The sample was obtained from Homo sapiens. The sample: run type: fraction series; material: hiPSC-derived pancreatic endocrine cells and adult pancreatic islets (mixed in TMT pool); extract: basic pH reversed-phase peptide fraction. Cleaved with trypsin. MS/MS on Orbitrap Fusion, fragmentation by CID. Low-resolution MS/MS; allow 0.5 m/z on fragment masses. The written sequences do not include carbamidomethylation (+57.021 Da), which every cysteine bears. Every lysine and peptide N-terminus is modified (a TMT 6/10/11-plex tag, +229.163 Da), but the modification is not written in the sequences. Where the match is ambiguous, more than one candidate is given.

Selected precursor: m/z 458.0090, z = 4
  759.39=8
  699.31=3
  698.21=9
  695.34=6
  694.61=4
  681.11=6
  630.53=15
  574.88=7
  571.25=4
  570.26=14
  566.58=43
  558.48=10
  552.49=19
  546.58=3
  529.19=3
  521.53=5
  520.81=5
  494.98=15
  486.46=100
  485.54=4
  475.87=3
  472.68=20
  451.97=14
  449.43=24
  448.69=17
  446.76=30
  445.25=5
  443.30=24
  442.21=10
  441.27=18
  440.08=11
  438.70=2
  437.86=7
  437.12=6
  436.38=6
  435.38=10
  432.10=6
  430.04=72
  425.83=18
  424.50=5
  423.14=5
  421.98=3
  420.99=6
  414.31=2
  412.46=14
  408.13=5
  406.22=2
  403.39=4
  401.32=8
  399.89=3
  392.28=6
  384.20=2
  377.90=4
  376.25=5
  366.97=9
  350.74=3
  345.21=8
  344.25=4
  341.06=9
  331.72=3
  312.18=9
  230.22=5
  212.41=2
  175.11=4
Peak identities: y1 = 175.11; y2 = 312.18; y3 = 441.27; y4 = 570.26; y5 = 698.21; b3²⁺ = 401.32; b6²⁺ = 566.58; b7²⁺ = 630.53; b9²⁺ = 759.39; y6²⁺ or b4²⁺ = 430.04; y7²⁺ or b5²⁺ = 486.46; y4 13C = 571.25; y5 13C = 699.31
Top candidate: KITGLCQEEHR - 0.99
Modified residues: only the fixed ones | Theoretical neutral mass: 1828.0031 Da | Mass error: +2.1 ppm | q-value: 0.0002 | Source protein: Large ribosomal subunit protein mL66 (MRPS18A, Q9NVS2) | Position in protein: 103-113 | Species: Homo sapiens | Observed mass: 1828.007 Da